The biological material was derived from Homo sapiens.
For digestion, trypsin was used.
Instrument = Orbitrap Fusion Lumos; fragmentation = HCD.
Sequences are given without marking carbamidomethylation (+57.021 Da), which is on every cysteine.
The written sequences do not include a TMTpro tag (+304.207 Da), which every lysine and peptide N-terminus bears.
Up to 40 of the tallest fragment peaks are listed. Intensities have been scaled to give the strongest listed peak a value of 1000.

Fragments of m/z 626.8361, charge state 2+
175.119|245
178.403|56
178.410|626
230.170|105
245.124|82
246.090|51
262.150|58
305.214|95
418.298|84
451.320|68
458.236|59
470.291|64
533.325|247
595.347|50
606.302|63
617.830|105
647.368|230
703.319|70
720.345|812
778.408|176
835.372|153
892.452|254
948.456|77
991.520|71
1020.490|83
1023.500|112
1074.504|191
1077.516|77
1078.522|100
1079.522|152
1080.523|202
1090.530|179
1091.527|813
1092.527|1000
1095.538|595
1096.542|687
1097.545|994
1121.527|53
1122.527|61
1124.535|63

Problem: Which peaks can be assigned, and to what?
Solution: y1+ (175.119) | y2+ (262.150) | y5+ (606.302) | y6+ (720.345) | y7+ (835.372) | b1+ (418.298) | b2+ (533.325) | b3+ (647.368) | b4+ (778.408) | b5+ (892.452) | b6+ (991.520) | y2-NH3+ (245.124) | y4-NH3+ (458.236) | y6-NH3+ (703.319) | prec-H2O++ (617.830) | whole tag (305.214)

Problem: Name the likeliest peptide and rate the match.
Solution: LDNMNVSR
Match probability: 99%

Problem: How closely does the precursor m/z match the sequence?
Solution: Calculation gives m/z 626.8356, hence an error of +0.8 ppm.

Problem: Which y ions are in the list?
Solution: y1, y2, y5, y6 and y7.

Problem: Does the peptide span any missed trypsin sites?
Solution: None.

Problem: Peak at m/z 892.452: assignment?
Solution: The ion b5+ gives the peak at m/z 892.452; it corresponds to the first 5 residues (LDNMN), charge 1+.